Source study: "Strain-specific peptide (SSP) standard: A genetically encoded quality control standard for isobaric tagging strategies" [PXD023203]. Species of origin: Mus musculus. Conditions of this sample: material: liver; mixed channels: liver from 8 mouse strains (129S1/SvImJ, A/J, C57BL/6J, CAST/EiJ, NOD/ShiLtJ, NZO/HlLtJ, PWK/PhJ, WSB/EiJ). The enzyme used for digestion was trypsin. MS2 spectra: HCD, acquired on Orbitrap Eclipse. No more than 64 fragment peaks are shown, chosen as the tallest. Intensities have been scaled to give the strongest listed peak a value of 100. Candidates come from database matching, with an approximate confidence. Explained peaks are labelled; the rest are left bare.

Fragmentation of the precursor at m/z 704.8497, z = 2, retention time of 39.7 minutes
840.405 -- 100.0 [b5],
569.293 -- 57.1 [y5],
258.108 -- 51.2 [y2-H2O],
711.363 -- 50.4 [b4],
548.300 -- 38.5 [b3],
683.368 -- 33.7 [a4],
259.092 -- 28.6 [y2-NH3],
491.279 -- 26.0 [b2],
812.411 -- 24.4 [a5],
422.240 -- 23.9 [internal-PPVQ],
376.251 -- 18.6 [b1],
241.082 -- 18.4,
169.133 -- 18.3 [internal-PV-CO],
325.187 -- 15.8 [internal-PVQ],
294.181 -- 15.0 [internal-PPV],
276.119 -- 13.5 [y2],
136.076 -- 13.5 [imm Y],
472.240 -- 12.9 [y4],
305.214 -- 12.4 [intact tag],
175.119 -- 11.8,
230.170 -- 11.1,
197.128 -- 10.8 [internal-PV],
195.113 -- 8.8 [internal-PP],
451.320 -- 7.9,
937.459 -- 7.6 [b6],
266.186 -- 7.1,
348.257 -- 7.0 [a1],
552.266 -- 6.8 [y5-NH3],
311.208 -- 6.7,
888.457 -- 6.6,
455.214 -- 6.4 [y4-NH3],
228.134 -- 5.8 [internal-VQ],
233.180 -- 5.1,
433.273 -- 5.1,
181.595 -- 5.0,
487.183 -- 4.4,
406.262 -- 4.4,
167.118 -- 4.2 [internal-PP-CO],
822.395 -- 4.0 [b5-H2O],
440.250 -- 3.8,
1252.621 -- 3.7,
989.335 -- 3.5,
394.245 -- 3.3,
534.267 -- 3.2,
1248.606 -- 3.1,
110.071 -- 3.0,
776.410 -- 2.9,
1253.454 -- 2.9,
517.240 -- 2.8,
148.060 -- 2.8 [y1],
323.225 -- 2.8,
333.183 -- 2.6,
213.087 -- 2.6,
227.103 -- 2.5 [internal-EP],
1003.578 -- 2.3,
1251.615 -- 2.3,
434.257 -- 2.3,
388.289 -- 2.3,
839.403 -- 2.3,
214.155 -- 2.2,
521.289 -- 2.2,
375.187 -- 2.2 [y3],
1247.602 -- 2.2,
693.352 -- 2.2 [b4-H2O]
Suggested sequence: (+304.21)-ADGYEPPVQE
Reliability: secure, 99%
Precursor mass error: +0.4 ppm | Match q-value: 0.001 | Measured neutral mass: 1407.685 Da | Termini: one end was not made by the enzyme